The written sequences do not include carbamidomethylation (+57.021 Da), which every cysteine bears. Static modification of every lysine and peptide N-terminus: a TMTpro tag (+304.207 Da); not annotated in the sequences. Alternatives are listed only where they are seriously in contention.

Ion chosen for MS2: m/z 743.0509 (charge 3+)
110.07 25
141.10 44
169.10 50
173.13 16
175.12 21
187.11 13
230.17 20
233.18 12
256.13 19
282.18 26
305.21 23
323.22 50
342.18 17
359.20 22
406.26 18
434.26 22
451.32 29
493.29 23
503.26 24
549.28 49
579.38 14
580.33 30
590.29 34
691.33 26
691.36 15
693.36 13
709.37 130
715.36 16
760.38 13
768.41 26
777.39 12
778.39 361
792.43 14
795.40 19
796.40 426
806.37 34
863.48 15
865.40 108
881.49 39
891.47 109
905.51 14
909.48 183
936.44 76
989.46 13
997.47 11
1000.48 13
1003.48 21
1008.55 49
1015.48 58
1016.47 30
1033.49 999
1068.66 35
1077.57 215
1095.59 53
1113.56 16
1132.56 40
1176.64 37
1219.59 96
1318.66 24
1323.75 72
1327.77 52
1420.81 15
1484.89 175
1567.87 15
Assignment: TSSESIVSVPASSTSGSPSR
How sure: secure
Modifications: only the fixed ones
Precursor error: +0.4 ppm
Backbone bonds with an ion: 16 of 19
Precursor neutral mass: 2226.131 Da
Stretches of unproven order: G16-S17, P18-S19
Explained peaks:
1033.49	y11+
796.40	b5+
778.39	b5-H2O+
1077.57	b8-H2O+
909.48	b6+
709.37	b4+
891.47	b6-H2O+
865.40	y9+
1219.59	y13+
936.44	y10+
1015.48	y11-H2O+
1095.59	b8+
169.10	int PA
1008.55	b7+
141.10	int PA-CO
1132.56	y12+
881.49	a6+
1176.64	b9-H2O+
590.29	y6+
1016.47	y11-NH3+
580.33	b3+
768.41	a5+
691.33	y7+
503.26	y5+
1318.66	y14+
493.29	b2+
305.21	whole tag
359.20	y3+
175.12	y1+
256.13	int PAS
406.26	b1+
342.18	y3-NH3+
691.36	b4-H2O+
187.11	int VS

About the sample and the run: The biological source of the sample is Rattus norvegicus. Sample details: material: hippocampus; time: aged (70 weeks old at start); tmt mix: ethanol gavage and water gavage rats; fraction: 20. Digestion enzyme: trypsin. Source instrument: Q Exactive HF.